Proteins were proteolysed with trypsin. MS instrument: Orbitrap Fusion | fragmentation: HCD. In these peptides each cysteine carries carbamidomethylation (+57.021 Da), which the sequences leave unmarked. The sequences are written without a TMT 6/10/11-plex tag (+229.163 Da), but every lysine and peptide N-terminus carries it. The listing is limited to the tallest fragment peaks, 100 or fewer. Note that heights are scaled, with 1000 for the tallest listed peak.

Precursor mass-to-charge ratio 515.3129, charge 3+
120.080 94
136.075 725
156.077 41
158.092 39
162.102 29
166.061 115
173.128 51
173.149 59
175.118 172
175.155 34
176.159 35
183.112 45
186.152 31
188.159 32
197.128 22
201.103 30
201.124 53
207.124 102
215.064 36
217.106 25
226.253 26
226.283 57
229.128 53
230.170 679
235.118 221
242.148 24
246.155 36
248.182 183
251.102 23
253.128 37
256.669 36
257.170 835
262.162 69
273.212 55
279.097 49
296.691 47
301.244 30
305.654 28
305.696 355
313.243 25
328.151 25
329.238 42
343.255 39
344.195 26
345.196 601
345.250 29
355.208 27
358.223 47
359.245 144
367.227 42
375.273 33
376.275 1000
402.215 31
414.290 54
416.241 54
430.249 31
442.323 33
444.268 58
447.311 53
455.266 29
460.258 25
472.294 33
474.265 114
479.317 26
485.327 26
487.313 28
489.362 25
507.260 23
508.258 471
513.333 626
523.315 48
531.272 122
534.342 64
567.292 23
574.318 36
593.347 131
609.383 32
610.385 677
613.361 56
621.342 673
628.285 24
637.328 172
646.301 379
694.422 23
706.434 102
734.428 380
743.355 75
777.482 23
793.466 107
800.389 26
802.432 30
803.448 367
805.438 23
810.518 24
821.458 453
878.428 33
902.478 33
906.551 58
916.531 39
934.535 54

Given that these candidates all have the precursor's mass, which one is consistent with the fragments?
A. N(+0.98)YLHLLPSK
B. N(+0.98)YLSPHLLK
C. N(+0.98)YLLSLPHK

Choice C, N(+0.98)YLLSLPHK. Tally of matched b and y ions: 4 for A, 6 for B and 11 for C.

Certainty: 0.99
Peak identities: 376.275 is y1+, 257.170 is y2++, 136.075 is imm Y, 230.170 is intact tag, 610.385 is y3+, 621.342 is b3+, 513.333 is y2+, 345.196 is b1+, 508.258 is b2+, 821.458 is b5+, 734.428 is b4+, 803.448 is b5-H2O+, 305.696 is y3++, 235.118 is int(PH), 359.245 is y1-NH3+, 593.347 is a3+, 793.466 is a5+, 207.124 is int(PH-CO), 706.434 is a4+, 906.551 is y6-NH3+, 934.535 is b6+, 201.124 is int(LS), 173.128 is int(LS-CO), 183.112 is int(LS-H2O), 916.531 is b6-H2O+